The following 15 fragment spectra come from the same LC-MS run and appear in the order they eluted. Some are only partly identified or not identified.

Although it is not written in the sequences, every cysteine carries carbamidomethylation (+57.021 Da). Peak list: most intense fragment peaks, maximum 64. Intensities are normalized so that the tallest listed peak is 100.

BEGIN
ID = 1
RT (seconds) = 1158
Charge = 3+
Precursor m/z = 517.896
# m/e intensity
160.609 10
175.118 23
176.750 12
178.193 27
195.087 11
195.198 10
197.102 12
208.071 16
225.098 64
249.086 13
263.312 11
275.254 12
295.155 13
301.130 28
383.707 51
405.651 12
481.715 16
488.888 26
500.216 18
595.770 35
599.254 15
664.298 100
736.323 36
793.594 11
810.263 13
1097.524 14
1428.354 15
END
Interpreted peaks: 175.118 = y1+, 197.102 = a2+, 225.098 = b2+, 295.155 = y4++, 481.715 = y7++, 488.888 = y11+++, 595.770 = y9++, 664.298 = y10++
Likeliest peptide: SHHLDEDEERER
How sure: probable, 90%
Calculated mass: 1550.6710 Da
Explained intensity: 46%

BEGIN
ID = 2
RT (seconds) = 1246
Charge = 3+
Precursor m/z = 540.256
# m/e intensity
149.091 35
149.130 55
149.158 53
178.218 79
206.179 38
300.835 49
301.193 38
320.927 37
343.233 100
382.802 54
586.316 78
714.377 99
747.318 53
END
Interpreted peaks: 343.233 = y3+, 586.316 = y5+, 714.377 = y6+, 747.318 = b7+
Likeliest peptide: EKGSETDSAQDQPVK
How sure: probable, 90%
Calculated mass: 1617.7482 Da
Explained intensity: 43%

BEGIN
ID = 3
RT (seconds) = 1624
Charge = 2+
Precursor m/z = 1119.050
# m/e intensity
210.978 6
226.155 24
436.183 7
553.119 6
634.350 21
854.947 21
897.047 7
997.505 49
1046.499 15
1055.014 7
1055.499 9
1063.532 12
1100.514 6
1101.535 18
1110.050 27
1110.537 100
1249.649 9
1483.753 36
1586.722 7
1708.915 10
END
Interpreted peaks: 226.155 = int PK, 634.350 = y5+, 854.947 = y15++, 997.505 = y18++, 1046.499 = y9-NH3+, 1055.014 = y19++, 1063.532 = y9+, 1110.050 = p-H2O++, 1110.537 = p-NH3++, 1249.649 = y11+, 1483.753 = y13+, 1586.722 = b15-NH3+, 1708.915 = y15+
Likeliest peptide: QDGPMPKPHSVSLNDTETRK
How sure: probable, 90%
Calculated mass: 2236.0906 Da
Explained intensity: 85%

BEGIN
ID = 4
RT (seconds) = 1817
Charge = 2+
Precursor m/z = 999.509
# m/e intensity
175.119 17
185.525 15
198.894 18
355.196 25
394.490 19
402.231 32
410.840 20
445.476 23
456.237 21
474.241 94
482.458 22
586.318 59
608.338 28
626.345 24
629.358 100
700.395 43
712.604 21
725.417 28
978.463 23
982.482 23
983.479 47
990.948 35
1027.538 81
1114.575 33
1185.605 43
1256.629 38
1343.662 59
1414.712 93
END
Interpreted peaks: 402.231 = y4+, 586.318 = y6+, 1027.538 = y10+, 1114.575 = y11+, 1185.605 = y12+, 1256.629 = y13+, 1343.662 = y14+, 1414.712 = y15+
Likeliest peptide: AALDGGVASAASPESKPSPGTK
How sure: probable, 90%
Calculated mass: 1997.0065 Da
Explained intensity: 40%

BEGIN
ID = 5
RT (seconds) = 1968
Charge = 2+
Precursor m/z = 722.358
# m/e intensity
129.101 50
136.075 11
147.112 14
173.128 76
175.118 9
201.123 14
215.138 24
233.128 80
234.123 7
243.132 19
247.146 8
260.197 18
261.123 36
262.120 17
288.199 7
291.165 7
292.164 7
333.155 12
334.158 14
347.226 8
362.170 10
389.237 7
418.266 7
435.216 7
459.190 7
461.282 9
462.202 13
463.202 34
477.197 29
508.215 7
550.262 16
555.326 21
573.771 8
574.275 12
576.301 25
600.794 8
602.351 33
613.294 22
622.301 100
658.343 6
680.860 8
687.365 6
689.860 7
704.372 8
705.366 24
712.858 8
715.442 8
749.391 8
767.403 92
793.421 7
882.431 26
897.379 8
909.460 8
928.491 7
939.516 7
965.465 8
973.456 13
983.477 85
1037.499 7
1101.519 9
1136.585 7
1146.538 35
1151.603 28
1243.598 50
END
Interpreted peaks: 129.101 = y1-H2O+, 136.075 = Imm-Y, 147.112 = y1+, 173.128 = a2+, 201.123 = b2+, 233.128 = int PY-CO, 260.197 = y2+, 261.123 = int PY, 347.226 = y3+, 362.170 = int PYT, 418.266 = y4+, 477.197 = int PYTD, 508.215 = int PDHAS, 555.326 = y5+, 573.771 = y10++, 613.294 = y11-H2O++, 622.301 = y11++, 749.391 = y7-H2O+, 767.403 = y7+, 882.431 = y8+, 965.465 = y9-H2O+, 983.477 = y9+, 1146.538 = y10+, 1243.598 = y11+
Likeliest peptide: TVPYTDPDHASLK
How sure: secure, 99%
Calculated mass: 1442.7042 Da
Explained intensity: 63%

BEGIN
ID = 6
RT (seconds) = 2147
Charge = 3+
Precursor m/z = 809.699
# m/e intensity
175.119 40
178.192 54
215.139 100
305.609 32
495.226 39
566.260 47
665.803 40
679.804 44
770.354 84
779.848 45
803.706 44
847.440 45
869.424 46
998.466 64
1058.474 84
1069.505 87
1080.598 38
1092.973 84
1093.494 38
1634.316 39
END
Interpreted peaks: 215.139 = a2+, 495.226 = y4+, 679.804 = b11++, 770.354 = y6+, 779.848 = b13++, 803.706 = p-H2O+++, 869.424 = y7+, 998.466 = y8+, 1058.474 = b9+, 1069.505 = y9+
Likeliest peptide: ELTEEQGRDYHAEVFQTCSK
How sure: probable, 90%
Calculated mass: 2426.0809 Da
Explained intensity: 58%

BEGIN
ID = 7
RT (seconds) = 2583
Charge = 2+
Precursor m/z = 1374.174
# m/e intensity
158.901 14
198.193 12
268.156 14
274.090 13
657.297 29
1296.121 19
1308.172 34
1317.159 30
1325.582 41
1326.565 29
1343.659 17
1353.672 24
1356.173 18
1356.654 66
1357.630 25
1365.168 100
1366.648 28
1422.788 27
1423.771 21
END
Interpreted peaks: 657.297 = b7+, 1308.172 = y28-NH3++, 1325.582 = b15+, 1365.168 = p-H2O++, 1422.788 = y14+
Likeliest peptide: DGGGVRDEGPAAAGDGLGRPLGPTPSQSR
How sure: uncertain, 60%
Could also be: other, uncertain, 40%

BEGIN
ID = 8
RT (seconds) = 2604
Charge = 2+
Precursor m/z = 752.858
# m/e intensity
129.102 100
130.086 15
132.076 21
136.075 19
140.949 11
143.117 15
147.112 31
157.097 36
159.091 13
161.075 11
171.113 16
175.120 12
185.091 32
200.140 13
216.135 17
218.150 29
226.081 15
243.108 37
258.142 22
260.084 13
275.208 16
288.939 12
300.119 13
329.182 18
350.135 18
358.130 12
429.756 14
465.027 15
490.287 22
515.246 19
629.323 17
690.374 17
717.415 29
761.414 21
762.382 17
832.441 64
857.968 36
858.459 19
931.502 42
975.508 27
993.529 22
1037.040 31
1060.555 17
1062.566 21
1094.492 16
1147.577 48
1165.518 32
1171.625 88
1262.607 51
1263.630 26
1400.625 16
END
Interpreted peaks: 129.102 = y1-H2O+, 130.086 = y1-NH3+, 147.112 = y1+, 226.081 = b2-NH3+, 243.108 = b2+, 258.142 = y2-H2O+, 329.182 = int GGIT, 358.130 = b3+, 490.287 = y4+, 717.415 = y7+, 832.441 = y8+, 931.502 = y9+, 1060.555 = y10+, 1147.577 = y11+, 1262.607 = y12+
Likeliest peptide: NQDSEVDGGITLEK
How sure: secure, 99%
Calculated mass: 1503.7053 Da
Explained intensity: 41%

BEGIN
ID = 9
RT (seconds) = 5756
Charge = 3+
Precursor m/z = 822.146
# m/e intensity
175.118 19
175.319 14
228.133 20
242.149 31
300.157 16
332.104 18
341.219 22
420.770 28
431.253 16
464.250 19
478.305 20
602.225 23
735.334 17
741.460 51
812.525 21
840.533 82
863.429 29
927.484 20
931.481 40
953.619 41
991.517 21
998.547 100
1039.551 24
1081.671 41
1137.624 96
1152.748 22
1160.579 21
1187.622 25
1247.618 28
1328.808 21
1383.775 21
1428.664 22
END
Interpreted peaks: 228.133 = int QV, 242.149 = int IQ, 341.219 = int VIQ, 420.770 = b8++, 464.250 = y8++, 741.460 = b7+, 840.533 = b8+, 927.484 = y8+, 953.619 = b9+, 1081.671 = b10+, 1137.624 = y10+, 1383.775 = y12+
Likeliest peptide: RLLTSGIVIQVFPLHDSEALKK
How sure: probable, 90%
Calculated mass: 2463.4213 Da
Explained intensity: 48%

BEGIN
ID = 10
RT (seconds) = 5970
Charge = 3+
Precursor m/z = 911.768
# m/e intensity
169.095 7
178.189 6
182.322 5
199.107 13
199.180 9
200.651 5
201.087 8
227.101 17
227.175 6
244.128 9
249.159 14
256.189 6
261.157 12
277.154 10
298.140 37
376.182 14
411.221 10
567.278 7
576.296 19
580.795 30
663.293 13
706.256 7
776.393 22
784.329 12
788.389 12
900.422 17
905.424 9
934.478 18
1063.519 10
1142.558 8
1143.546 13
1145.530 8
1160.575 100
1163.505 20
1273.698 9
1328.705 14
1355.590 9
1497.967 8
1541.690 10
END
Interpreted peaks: 169.095 = int PA, 199.107 = int EP-CO, 199.180 = a2+, 201.087 = int AE, 227.101 = int EP, 227.175 = b2+, 244.128 = y2-NH3+, 261.157 = y2+, 298.140 = int EPA, 376.182 = y3+, 411.221 = int PAEL, 576.296 = y5+, 580.795 = y11++, 776.393 = b7+, 905.424 = b8+, 934.478 = y9+, 1063.519 = y10+, 1142.558 = y11-H2O+, 1143.546 = y11-NH3+, 1160.575 = y11+, 1163.505 = b10+
Likeliest peptide: LIDDYGVEEEPAELPEGTSLTVDNK
How sure: probable, 90%
Calculated mass: 2732.2916 Da
Explained intensity: 69%

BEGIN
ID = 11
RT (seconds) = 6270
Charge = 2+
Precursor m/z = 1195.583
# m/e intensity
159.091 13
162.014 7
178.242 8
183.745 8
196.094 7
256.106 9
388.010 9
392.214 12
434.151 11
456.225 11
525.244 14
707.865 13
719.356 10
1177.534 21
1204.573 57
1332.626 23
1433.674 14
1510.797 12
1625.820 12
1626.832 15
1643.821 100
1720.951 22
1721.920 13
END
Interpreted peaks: 159.091 = Imm-W, 392.214 = y4+, 456.225 = b4-H2O+, 1204.573 = y12+, 1332.626 = y14+, 1433.674 = y15+, 1625.820 = y17-H2O+, 1626.832 = y17-H2O+ 13C, 1643.821 = y17+
Likeliest peptide: LSSWCIPLTGAPNSDNTLATSGK
How sure: uncertain, 60%
Could also be: other, uncertain, 40%

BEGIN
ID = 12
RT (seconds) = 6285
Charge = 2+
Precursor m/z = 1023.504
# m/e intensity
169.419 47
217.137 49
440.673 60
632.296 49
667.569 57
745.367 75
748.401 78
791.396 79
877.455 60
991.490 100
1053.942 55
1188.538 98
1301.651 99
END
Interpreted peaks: 217.137 = a2+, 632.296 = b5+, 745.367 = b6+, 791.396 = y7+, 1188.538 = y10+, 1301.651 = y11+
Likeliest peptide: IMYSHLISYFPEYTGPK
How sure: probable, 90%
Calculated mass: 2044.9968 Da
Explained intensity: 50%

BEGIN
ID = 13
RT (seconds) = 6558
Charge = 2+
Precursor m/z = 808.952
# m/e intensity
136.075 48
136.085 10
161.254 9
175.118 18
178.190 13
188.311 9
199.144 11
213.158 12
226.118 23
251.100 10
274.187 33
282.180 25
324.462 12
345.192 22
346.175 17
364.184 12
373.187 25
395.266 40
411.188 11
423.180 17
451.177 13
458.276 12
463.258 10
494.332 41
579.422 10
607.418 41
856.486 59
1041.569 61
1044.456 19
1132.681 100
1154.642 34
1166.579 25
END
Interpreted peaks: 136.075 = Imm-Y, 175.118 = y1+, 274.187 = y2+, 346.175 = b3-H2O+, 364.184 = b3+, 463.258 = b4+, 856.486 = y8+, 1041.569 = y10+, 1154.642 = y11+
Likeliest peptide: LSYVLGQPGLSLDVR
How sure: probable, 90%
Calculated mass: 1615.8934 Da
Explained intensity: 37%

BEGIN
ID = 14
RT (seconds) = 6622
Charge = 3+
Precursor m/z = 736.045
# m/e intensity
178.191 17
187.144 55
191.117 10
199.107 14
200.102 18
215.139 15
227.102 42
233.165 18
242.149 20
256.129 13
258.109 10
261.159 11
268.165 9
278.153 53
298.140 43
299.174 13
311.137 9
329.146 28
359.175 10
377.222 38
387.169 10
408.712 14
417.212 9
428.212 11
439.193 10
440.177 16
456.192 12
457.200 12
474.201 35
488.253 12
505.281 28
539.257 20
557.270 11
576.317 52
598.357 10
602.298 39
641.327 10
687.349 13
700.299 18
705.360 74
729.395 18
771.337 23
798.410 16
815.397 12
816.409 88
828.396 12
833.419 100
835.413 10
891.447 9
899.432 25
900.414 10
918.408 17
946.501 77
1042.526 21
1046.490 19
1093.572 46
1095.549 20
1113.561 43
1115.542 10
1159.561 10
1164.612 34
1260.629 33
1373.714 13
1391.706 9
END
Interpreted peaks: 187.144 = a2+, 199.107 = int PE-CO, 200.102 = int AQ, 215.139 = b2+, 227.102 = int PE, 233.165 = int FL-CO, 242.149 = int LQ, 256.129 = int PGT, 258.109 = int QE, 261.159 = int FL, 278.153 = y2+, 298.140 = int PEA, 299.174 = int AQV, 311.137 = int QEA-H2O, 329.146 = int QEA, 359.175 = int QVM, 377.222 = y3+, 387.169 = int PGTM, 417.212 = y7++, 428.212 = int EAQV, 474.201 = int PGTMS, 488.253 = y4-NH3+, 505.281 = y4+, 576.317 = y5+, 598.357 = b6+, 705.360 = y6+, 729.395 = b7+, 833.419 = y7+, 946.501 = y8+, 1042.526 = b10+, 1093.572 = y9+, 1095.549 = b11-H2O+, 1113.561 = b11+, 1164.612 = y10+, 1260.629 = b12+, 1373.714 = b13+
Likeliest peptide: TLKPGTMSPEAFLQEAQVMK
How sure: secure, 99%
Calculated mass: 2205.1174 Da
Explained intensity: 69%

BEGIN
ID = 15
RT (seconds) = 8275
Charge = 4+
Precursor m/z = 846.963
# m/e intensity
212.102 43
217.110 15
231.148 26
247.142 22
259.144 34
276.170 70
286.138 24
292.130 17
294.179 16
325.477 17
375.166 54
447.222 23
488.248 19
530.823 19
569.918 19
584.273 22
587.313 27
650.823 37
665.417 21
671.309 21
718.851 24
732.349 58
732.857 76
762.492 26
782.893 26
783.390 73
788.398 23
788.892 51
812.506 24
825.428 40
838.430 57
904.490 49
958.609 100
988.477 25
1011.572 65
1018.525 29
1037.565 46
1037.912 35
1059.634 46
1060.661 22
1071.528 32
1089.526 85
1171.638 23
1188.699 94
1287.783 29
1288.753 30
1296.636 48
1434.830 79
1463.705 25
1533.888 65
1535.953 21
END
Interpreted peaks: 259.144 = b2-NH3+, 276.170 = b2+, 292.130 = int SFG, 294.179 = y2+, 375.166 = int PNY, 447.222 = int PSYV, 488.248 = int PNYI, 762.492 = y6+, 788.398 = b14++, 958.609 = y8+, 1188.699 = y10+, 1287.783 = y11+, 1434.830 = y12+, 1533.888 = y13+
Likeliest peptide: FKPSYVHSFGLTPNYIVFVETPVKINLFK
How sure: probable, 90%
Calculated mass: 3383.8322 Da
Explained intensity: 33%

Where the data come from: The sample material stems from Homo sapiens. Recorded for this sample: material: retinal pigment epithelium, organelle-enriched fraction; clinical group: early AMD (Minnesota Grading System stage 2). Enzyme used for proteolysis: trypsin. Spectra were acquired on Orbitrap Fusion Lumos.